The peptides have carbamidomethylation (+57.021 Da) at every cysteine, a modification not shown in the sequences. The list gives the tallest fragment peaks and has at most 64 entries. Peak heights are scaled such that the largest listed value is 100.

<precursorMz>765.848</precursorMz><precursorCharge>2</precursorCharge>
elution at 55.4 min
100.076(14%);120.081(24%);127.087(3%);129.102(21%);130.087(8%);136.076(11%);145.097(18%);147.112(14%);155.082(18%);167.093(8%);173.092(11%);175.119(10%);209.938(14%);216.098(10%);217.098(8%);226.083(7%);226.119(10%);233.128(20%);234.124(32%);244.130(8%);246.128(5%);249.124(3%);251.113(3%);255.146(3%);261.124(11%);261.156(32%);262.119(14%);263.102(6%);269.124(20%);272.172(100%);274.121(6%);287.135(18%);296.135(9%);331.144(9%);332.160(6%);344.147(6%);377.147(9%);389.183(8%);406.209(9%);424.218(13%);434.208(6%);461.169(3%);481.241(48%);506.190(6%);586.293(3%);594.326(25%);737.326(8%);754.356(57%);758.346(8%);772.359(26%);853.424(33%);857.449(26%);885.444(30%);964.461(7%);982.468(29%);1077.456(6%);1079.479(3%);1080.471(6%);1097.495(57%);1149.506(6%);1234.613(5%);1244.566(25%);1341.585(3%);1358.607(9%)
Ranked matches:
1. ATNFDEVCLGYNK 99%
Modifications: only the fixed ones; Elemental formula: C66H99N17O23S; Calculated mass: 1529.6820 Da; Intensity explained: 65%; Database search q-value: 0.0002; Species: Clostridioides difficile; Neutral mass: 1529.681 Da; Order not shown by the fragments: A1-T2
Annotation: 120.081: imm(F) | 129.102: y1-H2O | 130.087: y1-NH3 | 136.076: imm(Y) | 145.097: a2 | 147.112: y1 | 155.082: b2-H2O | 173.092: b2 | 216.098: int. TN | 234.124: int. NF-CO | 244.130: y2-NH3 | 246.128: int. CL-CO | 261.156: y2 | 262.119: int. NF | 263.102: int. FD | 269.124: b3-H2O | 274.121: int. CL | 287.135: b3 | 331.144: int. CLG | 344.147: int. DEV | 377.147: int. NFD | 406.209: y3-H2O | 424.218: y3 | 434.208: b4 | 481.241: y4 | 506.190: int. NFDE | 594.326: y5 | 737.326: y6-NH3 | 754.356: y6 | 853.424: y7 | 964.461: y8-H2O | 982.468: y8 | 1079.479: y9-H2O | 1080.471: y9-NH3 | 1097.495: y9 | 1244.566: y10 | 1341.585: y11-NH3 | 1358.607: y11

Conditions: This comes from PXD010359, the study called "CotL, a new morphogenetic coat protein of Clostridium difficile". The analysed material came from Clostridioides difficile 630. The sample: strain: 630; material: spores; extract: total spore proteins, urea 8 M. Cleavage enzyme: trypsin. Fragmentation was carried out by HCD, with Q Exactive HF as the instrument.